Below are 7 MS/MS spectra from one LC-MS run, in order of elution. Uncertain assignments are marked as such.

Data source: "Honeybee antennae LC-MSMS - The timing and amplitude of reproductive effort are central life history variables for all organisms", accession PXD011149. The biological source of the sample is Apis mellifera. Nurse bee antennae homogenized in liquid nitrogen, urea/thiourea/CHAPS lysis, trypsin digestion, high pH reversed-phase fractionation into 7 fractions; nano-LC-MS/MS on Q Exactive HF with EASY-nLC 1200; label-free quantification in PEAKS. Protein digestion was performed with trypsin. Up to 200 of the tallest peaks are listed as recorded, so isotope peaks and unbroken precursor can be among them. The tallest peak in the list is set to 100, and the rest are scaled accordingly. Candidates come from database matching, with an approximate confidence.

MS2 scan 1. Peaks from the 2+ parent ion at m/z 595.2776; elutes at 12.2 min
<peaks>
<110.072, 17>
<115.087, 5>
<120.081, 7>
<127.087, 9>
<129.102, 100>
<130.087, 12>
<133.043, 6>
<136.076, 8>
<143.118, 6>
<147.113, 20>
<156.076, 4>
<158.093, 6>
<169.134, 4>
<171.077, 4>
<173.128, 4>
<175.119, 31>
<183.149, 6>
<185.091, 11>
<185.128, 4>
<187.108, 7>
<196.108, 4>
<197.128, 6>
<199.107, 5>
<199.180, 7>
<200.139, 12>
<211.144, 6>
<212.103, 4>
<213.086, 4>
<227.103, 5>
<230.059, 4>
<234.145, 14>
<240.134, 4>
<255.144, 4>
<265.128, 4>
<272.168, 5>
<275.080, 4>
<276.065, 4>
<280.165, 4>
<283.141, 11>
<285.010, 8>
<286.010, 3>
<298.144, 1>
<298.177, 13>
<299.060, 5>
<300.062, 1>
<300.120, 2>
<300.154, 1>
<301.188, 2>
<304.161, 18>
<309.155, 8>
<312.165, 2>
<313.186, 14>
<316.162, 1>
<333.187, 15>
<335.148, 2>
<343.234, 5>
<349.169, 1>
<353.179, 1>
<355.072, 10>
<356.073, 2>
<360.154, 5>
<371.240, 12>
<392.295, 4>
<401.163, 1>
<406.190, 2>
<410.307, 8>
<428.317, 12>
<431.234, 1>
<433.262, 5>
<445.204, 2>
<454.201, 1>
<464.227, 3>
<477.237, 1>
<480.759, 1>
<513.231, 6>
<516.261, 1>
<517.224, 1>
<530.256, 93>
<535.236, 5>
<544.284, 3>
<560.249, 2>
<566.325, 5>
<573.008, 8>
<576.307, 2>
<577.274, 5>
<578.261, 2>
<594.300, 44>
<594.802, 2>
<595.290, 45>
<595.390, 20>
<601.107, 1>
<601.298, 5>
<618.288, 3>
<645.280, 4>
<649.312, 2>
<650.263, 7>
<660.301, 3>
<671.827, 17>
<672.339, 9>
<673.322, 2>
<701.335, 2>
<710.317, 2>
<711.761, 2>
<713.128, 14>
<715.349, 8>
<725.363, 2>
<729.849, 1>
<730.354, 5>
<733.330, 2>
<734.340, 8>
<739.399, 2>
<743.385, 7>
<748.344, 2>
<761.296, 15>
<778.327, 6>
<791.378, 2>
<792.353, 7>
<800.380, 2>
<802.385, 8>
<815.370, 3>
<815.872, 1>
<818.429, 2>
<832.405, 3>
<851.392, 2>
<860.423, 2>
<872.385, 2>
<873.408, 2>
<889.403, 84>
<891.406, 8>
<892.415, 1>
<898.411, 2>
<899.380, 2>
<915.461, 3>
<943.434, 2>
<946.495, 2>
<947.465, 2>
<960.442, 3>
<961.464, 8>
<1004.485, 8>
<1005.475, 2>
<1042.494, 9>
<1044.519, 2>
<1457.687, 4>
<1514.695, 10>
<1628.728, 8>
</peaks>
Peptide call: DGKPFDPEER
Posterior probability: 95%
Alternatives: none
Mods: none; Precursor error: -0.4 ppm; Protein match: Obscurin isoform X1 (408830, A0A7M7LMT7)
Interpreted peaks: 120.081: F immonium; 158.093: y1-NH3; 175.119: y1; 283.141: b3-H2O; 304.161: y2; 360.154: PFD internal; 445.204: y7²⁺; 513.231: y4-NH3; 530.256: y4; 645.280: y5; 660.301: b6; 792.353: y6; 872.385: y7-NH3; 889.403: y7
Probably co-isolated: NEGAELVSGGTR, 2+, precursor 595.29. Ions: 333.187: y3; 576.307: y6; 800.380: b8; 946.495: y10

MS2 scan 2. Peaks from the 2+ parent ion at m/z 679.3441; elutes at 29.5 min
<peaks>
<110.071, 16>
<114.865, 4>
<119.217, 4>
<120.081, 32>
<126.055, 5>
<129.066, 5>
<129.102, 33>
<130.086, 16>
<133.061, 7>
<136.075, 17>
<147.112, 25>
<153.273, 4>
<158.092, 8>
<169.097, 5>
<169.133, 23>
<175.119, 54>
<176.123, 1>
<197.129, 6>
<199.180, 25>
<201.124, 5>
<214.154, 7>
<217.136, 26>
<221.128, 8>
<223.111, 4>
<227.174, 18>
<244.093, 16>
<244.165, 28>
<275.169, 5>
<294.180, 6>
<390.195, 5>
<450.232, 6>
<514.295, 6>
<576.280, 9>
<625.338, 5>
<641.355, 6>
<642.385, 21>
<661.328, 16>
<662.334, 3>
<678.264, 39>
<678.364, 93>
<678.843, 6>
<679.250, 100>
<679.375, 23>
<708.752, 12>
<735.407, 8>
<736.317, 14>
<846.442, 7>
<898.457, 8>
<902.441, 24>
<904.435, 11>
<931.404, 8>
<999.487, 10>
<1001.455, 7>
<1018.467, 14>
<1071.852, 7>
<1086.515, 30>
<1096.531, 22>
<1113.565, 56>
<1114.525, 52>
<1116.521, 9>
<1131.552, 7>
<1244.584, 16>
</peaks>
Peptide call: ITVLDNDDLDPK
Posterior probability: 50%
Alternatives: IMAC[Carbamidomethyl]NSHIRQK (confidence 5%)
Different peptides fit this precursor.
Interpreted peaks for the leading candidate: 129.102: y1-H2O; 130.086: y1-NH3; 147.112: y1; 197.129: b2-H2O; 244.165: y2; 931.404: y8; 999.487: b9; 1096.531: b10-H2O; 1114.525: b10; 1244.584: y11

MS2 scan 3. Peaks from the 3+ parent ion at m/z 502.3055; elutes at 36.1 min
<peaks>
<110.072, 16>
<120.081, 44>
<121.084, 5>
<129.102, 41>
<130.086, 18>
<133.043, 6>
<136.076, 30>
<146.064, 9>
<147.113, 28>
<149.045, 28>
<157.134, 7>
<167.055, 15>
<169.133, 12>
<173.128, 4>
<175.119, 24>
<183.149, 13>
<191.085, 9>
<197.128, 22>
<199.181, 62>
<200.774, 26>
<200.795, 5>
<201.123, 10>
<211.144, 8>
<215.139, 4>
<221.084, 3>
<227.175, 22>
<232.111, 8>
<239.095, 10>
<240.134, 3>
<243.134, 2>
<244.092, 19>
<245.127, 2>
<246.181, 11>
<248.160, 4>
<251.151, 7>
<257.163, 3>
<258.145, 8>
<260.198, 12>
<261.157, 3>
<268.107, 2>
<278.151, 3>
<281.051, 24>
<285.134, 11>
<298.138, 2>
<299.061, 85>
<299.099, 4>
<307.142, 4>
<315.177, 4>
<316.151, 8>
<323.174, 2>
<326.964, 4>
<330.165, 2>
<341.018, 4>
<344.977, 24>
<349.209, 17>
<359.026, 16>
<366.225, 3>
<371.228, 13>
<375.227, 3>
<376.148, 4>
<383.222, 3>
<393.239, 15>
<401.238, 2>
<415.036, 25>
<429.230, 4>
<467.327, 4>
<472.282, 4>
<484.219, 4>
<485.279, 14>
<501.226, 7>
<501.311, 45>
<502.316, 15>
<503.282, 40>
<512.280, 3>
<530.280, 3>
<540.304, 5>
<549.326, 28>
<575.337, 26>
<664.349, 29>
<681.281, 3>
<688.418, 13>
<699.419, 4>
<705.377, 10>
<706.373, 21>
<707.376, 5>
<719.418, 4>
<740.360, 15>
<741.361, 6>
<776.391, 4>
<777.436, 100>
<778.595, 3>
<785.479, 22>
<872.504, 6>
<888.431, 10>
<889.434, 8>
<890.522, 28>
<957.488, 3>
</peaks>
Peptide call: unassigned

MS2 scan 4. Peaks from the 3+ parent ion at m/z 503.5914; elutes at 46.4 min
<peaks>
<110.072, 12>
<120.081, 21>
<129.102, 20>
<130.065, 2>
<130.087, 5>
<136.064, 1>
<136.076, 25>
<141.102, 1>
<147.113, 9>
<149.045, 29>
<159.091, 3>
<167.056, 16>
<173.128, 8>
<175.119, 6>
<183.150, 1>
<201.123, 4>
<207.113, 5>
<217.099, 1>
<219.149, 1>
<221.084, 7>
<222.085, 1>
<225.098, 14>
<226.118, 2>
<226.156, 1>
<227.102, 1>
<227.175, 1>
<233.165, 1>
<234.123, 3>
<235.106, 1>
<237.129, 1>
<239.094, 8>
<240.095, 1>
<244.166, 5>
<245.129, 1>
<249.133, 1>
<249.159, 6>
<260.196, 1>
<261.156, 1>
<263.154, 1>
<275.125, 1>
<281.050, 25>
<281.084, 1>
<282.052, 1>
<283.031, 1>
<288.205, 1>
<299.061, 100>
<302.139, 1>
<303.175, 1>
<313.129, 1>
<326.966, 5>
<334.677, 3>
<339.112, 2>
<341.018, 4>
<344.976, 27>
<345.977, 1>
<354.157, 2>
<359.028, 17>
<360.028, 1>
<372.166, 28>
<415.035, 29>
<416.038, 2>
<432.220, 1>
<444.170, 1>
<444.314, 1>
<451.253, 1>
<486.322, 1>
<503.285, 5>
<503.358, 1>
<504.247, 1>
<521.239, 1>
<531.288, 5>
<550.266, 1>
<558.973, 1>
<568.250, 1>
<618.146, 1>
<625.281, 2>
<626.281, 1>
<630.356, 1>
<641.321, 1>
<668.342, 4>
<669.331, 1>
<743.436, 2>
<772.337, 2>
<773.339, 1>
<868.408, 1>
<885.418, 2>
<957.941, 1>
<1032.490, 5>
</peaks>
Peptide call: LYTVFLNHEMNK
Posterior probability: 80%
Alternatives: none
Interpreted peaks: 110.072: H immonium; 120.081: F immonium; 129.102: y1-H2O; 130.087: y1-NH3; 136.076: Y immonium; 147.113: y1; 249.159: a2; 261.156: y2; 521.239: y4; 772.337: y6; 773.339: y6 M+1; 868.408: y7-NH3; 885.418: y7; 1032.490: y8

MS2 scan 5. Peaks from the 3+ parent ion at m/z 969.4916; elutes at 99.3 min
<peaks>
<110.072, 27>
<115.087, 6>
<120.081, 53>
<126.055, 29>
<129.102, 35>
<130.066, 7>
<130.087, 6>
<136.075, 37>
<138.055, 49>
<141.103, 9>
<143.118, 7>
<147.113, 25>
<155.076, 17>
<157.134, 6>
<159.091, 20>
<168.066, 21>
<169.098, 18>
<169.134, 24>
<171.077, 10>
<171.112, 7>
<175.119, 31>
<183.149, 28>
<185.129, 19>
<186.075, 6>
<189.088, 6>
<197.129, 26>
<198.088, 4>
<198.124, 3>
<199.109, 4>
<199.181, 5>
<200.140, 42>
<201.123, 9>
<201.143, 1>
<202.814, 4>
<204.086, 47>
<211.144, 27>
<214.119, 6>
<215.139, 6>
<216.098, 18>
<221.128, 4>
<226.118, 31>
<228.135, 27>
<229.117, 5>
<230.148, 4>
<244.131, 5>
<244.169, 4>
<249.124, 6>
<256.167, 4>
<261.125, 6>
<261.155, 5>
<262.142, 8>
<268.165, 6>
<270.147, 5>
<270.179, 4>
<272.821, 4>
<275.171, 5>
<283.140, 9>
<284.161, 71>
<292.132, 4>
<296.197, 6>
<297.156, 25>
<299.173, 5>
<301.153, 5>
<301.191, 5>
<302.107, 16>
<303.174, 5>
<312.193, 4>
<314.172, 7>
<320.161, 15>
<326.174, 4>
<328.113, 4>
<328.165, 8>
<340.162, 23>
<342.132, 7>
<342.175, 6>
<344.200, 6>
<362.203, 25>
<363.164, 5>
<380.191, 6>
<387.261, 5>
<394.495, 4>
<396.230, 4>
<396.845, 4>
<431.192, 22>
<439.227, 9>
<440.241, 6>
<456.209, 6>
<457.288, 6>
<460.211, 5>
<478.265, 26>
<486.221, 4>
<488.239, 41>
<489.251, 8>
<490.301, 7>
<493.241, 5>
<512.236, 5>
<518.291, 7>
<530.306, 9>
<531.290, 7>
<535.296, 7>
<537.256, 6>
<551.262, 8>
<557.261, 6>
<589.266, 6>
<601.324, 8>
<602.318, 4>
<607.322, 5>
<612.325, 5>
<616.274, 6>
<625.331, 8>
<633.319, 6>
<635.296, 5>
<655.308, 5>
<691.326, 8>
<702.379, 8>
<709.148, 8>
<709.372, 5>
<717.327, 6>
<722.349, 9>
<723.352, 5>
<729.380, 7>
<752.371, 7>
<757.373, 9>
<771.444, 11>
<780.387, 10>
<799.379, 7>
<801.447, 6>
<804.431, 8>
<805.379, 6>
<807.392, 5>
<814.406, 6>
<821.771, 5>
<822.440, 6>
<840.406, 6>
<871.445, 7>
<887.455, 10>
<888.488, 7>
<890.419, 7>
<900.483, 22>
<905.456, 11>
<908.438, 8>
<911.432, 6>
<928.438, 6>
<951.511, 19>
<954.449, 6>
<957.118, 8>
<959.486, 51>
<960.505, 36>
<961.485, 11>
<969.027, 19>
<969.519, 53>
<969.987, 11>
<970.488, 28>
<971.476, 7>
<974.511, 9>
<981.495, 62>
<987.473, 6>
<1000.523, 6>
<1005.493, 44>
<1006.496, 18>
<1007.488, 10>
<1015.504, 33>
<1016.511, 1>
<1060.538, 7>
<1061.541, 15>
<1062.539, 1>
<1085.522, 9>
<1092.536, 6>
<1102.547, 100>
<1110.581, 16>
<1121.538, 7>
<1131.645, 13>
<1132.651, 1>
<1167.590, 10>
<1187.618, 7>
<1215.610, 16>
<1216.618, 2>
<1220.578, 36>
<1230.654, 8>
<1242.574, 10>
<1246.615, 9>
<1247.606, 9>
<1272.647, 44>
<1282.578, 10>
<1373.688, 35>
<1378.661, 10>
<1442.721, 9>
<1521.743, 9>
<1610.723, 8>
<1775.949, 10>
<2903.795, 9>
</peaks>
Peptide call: STIIPDDKTTVNTFTGISDELQNQLR
Posterior probability: 90%
Alternatives: none
Mods: none; Precursor error: -4.8 ppm; Protein match: Neprilysin-2 isoform X1 (410380, A0A7M7R4N2)
Interpreted peaks: 120.081: F immonium; 171.077: b2-H2O; 175.119: y1; 189.088: b2; 284.161: b3-H2O; 328.113: PDD internal; 363.164: NTF internal; 456.209: PDDK internal; 486.221: DELQ internal; 530.306: y4; 752.371: y13-NH3²⁺; 771.444: y6; 900.483: y7; 959.486: y17-H2O²⁺; 1015.504: y8; 1016.511: y8 M+1; 1085.522: y9-NH3; 1102.547: y9; 1215.610: y10; 1216.618: y10 M+1; 1246.615: y22²⁺; 1272.647: y11; 1373.688: y12

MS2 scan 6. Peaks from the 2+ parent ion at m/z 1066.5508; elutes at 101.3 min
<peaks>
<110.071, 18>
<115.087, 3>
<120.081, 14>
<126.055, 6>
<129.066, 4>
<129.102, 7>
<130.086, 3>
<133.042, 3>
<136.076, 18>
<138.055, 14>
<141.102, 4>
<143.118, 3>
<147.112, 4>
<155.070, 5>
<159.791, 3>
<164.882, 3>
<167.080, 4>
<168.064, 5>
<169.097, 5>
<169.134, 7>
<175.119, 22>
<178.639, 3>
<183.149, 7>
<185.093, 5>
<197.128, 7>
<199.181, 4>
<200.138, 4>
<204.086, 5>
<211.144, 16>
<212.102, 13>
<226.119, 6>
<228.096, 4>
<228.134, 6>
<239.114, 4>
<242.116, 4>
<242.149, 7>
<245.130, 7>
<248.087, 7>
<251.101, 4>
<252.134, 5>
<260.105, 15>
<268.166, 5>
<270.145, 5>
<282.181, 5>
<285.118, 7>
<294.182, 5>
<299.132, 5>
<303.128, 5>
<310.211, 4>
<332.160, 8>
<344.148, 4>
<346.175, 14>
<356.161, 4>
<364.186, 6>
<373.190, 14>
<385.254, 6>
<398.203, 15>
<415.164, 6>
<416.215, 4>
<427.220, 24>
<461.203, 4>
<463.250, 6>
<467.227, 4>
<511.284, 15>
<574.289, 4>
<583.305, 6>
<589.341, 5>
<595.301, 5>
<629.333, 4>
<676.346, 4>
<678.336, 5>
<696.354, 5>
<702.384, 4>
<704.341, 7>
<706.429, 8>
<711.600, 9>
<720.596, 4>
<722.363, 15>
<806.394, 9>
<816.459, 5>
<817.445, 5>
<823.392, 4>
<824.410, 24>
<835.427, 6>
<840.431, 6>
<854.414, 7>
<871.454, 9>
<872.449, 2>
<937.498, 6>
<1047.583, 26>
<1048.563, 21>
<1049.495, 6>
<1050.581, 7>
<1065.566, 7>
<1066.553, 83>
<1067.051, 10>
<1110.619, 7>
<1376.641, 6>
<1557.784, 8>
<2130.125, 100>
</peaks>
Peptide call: LMQVSYIPLTDPATQLLND
Posterior probability: 60%
Alternatives: none
Interpreted peaks: 136.076: Y immonium; 245.130: b2; 248.087: y2; 344.148: y3-NH3; 356.161: b3-NH3; 373.190: b3; 704.341: b6-H2O; 722.363: b6; 835.427: b7; 854.414: y8-NH3; 871.454: y8; 872.449: y8 M+1; 1066.553: p²⁺; 1067.051: p²⁺ M+1

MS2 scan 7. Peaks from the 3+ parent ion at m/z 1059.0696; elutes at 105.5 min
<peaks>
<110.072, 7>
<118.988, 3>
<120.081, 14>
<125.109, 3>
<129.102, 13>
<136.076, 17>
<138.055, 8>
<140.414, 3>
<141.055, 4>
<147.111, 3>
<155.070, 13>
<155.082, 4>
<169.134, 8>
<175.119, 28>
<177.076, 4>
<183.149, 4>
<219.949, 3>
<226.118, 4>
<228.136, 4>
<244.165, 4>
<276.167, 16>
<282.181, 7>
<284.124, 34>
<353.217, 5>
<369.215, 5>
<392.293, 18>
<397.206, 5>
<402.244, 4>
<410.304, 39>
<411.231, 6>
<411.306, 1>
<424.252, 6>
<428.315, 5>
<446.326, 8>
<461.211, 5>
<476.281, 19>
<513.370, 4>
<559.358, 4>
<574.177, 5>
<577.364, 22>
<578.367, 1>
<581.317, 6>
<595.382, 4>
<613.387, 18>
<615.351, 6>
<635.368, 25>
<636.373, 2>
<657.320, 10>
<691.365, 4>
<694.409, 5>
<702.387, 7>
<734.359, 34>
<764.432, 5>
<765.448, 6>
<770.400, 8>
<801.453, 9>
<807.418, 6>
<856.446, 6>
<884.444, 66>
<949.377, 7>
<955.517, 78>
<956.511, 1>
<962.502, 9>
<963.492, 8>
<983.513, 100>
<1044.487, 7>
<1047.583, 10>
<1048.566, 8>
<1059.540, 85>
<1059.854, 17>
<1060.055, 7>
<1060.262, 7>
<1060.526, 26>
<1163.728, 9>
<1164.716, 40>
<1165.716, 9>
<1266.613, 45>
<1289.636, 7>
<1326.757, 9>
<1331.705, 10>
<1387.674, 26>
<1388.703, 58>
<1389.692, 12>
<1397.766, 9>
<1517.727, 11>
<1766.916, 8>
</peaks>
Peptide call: no reliable match